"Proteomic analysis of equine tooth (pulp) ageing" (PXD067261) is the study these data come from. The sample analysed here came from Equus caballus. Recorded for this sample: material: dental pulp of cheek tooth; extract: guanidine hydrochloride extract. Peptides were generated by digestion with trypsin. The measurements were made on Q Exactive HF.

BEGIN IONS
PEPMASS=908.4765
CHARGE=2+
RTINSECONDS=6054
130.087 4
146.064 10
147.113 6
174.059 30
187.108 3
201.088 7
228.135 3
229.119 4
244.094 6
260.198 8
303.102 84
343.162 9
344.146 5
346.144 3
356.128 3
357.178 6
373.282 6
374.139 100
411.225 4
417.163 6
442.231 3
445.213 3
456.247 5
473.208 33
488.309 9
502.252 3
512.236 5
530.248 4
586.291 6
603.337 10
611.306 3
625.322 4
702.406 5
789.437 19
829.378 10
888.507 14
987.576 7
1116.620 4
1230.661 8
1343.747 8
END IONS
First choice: (ac)-MEAVLNEVVSVDDLLK
Estimated confidence: 0.99
PTMs: acetylation on the N-terminus
Chemical formula: C79H134N18O28S
Calculated mass: 1814.9336 Da
Precursor error: +2.7 ppm
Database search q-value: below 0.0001
Order not shown by the fragments: none
Peaks accounted for:
b3: 374.14
b2: 303.10
b4: 473.21
b1: 174.06
y7: 789.44
y8: 888.51
y5: 603.34
a1: 146.06
b7: 829.38
internal NEV: 343.16
y4: 488.31
y2: 260.20
y12: 1343.75
y11: 1230.66
internal EA: 201.09
y9: 987.58
internal LNE: 357.18
y1: 147.11
internal SVDD: 417.16
y3: 373.28
b5: 586.29
internal NE: 244.09
internal DDL: 344.15
internal VLNE: 456.25
y6: 702.41
y1-NH3: 130.09
internal EV: 229.12
y10: 1116.62
internal LN: 228.14
a3: 346.14
internal VS: 187.11
internal NEVV: 442.23
b3-H2O: 356.13
a4: 445.21